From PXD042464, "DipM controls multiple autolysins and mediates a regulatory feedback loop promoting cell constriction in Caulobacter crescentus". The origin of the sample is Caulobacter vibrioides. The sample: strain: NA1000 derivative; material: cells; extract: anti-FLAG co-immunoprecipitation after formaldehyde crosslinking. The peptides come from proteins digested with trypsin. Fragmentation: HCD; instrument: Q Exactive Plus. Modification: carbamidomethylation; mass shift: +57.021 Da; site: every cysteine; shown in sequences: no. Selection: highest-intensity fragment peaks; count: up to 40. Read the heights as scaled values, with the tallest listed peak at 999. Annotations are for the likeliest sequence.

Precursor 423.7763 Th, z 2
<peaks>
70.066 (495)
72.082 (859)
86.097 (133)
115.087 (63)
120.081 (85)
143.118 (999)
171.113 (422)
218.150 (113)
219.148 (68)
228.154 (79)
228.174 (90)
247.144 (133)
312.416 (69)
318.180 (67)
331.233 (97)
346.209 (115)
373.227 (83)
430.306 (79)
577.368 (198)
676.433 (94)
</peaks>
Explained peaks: 218.150 -> y2 | 331.233 -> y3 | 430.306 -> y4 | 577.368 -> y5 | 676.433 -> y6 | 171.113 -> b2 | 143.118 -> a2 | 219.148 -> internal VF-28 | 247.144 -> internal VF | 72.082 -> V immonium | 86.097 -> L/I immonium | 120.081 -> F immonium
Putative peptide: AVVFVLAK
ID confidence: very high, 99%
Elemental formula: C42H71N9O9; Calculated monoisotopic mass: 845.5375 Da; Precursor error: +0.7 ppm; Share of listed intensity explained: 76%; Bonds covered: 5 of 7; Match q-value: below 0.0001; Protein match: GTPase Der (der, A0A0H3CA55); Order not shown by the fragments: A1-V2, A7-K8